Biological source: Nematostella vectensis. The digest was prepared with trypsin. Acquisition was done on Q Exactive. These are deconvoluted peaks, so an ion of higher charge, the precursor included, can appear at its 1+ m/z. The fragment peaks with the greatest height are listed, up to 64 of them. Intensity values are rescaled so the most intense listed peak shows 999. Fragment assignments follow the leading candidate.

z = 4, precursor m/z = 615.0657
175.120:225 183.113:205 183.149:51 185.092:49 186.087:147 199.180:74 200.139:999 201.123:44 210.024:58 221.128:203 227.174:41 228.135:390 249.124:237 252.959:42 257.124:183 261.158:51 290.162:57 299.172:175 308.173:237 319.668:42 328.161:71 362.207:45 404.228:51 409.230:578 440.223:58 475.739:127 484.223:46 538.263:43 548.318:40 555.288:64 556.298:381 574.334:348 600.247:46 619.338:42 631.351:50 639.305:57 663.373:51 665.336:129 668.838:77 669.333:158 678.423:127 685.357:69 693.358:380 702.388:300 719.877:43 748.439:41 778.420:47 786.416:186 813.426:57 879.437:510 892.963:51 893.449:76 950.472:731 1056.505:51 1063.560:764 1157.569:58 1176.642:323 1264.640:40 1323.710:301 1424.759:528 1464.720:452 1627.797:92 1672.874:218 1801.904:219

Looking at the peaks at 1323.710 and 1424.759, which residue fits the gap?
Between the peaks lies a gap of 101.049, matching threonine (T), for which the residue mass is 101.048.

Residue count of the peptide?
Residues: 21.

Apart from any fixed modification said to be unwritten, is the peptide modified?
No modifications to list.

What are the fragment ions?
175.120 → y1
409.230 → y3
556.298 → y4
693.358 → y5
879.437 → y6
440.223 → y6^2
950.472 → y7
475.739 → y7^2
1063.560 → y8
1176.642 → y9
1323.710 → y10
1424.759 → y11
786.416 → y12^2
1672.874 → y13
1801.904 → y14
228.135 → b2
299.172 → b3
555.288 → b6
538.263 → b6-17
639.305 → b7-17
200.139 → a2
186.087 → internal-AN
199.180 → internal-LL-28
221.128 → internal-TF-28
227.174 → internal-LL
249.124 → internal-TF
257.124 → internal-AAN
261.158 → internal-FL
328.161 → internal-AANA
362.207 → internal-TFL

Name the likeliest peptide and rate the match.
NIAANATETFTFLLAWHFPHR
Probability correct: 99%